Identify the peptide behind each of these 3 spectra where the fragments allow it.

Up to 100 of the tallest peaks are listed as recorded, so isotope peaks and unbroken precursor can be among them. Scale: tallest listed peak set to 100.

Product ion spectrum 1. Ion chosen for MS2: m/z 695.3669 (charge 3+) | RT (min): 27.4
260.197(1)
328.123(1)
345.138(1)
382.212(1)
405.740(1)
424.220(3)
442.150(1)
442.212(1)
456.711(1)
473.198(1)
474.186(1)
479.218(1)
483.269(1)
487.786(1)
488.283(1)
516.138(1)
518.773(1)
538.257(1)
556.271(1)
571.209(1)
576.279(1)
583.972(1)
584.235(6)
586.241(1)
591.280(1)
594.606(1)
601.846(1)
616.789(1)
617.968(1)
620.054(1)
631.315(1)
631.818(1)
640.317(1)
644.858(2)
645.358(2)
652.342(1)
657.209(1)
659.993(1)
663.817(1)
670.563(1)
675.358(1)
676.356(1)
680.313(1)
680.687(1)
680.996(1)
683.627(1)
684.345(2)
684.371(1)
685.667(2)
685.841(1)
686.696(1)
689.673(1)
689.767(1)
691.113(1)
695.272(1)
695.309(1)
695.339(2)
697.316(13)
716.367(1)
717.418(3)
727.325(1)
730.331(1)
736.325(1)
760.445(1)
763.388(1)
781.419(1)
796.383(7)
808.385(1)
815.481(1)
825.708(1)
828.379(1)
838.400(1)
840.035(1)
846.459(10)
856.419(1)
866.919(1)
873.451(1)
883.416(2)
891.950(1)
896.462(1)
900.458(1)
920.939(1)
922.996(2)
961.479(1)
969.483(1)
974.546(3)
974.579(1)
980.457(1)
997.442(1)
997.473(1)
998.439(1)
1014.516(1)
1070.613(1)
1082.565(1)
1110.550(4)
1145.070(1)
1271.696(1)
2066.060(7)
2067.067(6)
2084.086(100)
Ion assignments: [(260.197, "y2"), (345.138, "internal TDQ"), (474.186, "internal EENT"), (487.786, "y8(2+)"), (584.235, "b5"), (644.858, "y11(2+)"), (645.358, "y11(2+) M+1"), (684.345, "b12(2+)"), (697.316, "b6"), (717.418, "y6"), (796.383, "b7"), (846.459, "y7"), (856.419, "b15(2+)"), (883.416, "b8"), (922.996, "y16(2+)"), (969.483, "b17(2+)"), (974.546, "y8"), (997.473, "b9"), (1070.613, "y9-17"), (1110.550, "b10"), (1271.696, "y11-17"), (2084.086, "precursor")]
Peptide matches:
1) QE[Dehydrated]TDQLVSNLKEENTLLK 0.50
2) QET[Dehydrated]DQLVSNLKEENTLLK 0.20
3) QETD[Dehydrated]QLVSNLKEENTLLK 0.15
4) something else 0.15
The peaks do not settle the modification site.

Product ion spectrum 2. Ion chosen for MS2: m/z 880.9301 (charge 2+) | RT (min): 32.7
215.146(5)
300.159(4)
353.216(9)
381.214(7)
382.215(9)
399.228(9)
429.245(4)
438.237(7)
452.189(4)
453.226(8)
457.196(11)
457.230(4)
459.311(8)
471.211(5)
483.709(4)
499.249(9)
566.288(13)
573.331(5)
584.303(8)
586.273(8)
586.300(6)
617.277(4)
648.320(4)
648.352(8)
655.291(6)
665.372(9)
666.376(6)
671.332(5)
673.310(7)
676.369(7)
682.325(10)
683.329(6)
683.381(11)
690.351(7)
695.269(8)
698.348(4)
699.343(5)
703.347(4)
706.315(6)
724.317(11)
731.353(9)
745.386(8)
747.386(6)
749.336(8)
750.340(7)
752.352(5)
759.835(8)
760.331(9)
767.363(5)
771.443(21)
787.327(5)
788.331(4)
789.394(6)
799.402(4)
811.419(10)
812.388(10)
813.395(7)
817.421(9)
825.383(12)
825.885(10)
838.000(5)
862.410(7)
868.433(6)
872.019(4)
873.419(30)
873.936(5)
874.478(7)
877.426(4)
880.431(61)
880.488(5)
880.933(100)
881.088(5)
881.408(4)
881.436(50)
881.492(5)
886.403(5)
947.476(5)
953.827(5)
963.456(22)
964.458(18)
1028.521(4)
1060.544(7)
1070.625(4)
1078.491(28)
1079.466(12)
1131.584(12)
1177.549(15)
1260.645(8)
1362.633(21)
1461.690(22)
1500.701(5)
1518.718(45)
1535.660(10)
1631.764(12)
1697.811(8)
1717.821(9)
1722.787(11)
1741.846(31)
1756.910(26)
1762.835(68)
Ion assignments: [(300.159, "b3"), (381.214, "b4-18"), (399.228, "b4"), (438.237, "b5-18"), (566.288, "b6-18"), (573.331, "y5"), (584.303, "b6"), (665.372, "b7-18"), (666.376, "b7-18 M+1"), (671.332, "y6-17"), (673.310, "y12-17(2+)"), (683.381, "b7"), (731.353, "y13(2+)"), (745.386, "y7"), (880.933, "precursor(2+)"), (881.436, "precursor(2+) M+1"), (963.456, "y8"), (964.458, "y8 M+1"), (1078.491, "y9"), (1177.549, "y10"), (1362.633, "y12"), (1461.690, "y13"), (1500.701, "y14-18"), (1518.718, "y14")]
Peptide matches:
1) ELGVGQVDW[Dioxidation]GDDLGLR 0.90

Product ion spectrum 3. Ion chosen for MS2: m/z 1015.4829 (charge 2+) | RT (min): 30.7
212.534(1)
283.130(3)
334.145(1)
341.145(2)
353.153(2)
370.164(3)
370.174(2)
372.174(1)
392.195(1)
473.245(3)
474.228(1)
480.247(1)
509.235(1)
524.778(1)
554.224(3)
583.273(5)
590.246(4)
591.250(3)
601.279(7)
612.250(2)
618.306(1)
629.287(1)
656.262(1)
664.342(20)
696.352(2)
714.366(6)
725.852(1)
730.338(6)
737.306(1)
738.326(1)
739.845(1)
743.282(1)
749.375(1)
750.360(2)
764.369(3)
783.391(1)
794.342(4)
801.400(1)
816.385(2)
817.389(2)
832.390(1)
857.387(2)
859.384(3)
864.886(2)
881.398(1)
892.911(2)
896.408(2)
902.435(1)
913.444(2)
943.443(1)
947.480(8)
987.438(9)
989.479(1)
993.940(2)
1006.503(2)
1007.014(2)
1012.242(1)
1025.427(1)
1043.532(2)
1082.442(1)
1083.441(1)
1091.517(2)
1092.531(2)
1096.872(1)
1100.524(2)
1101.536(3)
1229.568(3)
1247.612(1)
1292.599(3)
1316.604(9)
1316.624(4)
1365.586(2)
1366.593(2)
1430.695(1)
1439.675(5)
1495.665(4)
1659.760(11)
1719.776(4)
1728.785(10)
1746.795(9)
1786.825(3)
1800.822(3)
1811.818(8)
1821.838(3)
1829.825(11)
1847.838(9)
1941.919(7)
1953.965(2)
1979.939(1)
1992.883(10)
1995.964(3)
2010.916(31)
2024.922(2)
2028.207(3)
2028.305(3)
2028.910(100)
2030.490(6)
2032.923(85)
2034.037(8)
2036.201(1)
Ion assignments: [(372.174, "b3"), (583.273, "b5-18"), (601.279, "b5"), (696.352, "b6-18"), (714.366, "b6"), (730.338, "y6"), (783.391, "b7-18"), (801.400, "b7"), (859.384, "y7"), (987.438, "y8"), (1043.532, "b9"), (1100.524, "y9"), (1101.536, "y9 M+1"), (1229.568, "y10"), (1316.604, "y11")]
Peptide matches:
1) ELETQISELQED[Dehydrated]LESER 0.10
2) ELETQISELQEDLES[Dehydrated]ER 0.10
3) ELETQISELQEDLE[Dehydrated]SER 0.10
4) ELETQISELQEDLESE[Dehydrated]R 0.05
5) something else 0.65
The peaks do not settle the modification site.

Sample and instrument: Origin (species): Mus musculus. Sample conditions: material: bone marrow myeloma cells; treatment: immunoprecipitation with anti-YBX1 antibody; extract: YBX1 immunoprecipitate, in-gel trypsin digest. Protease used: trypsin. How were the spectra acquired? On Q Exactive HF, using CID.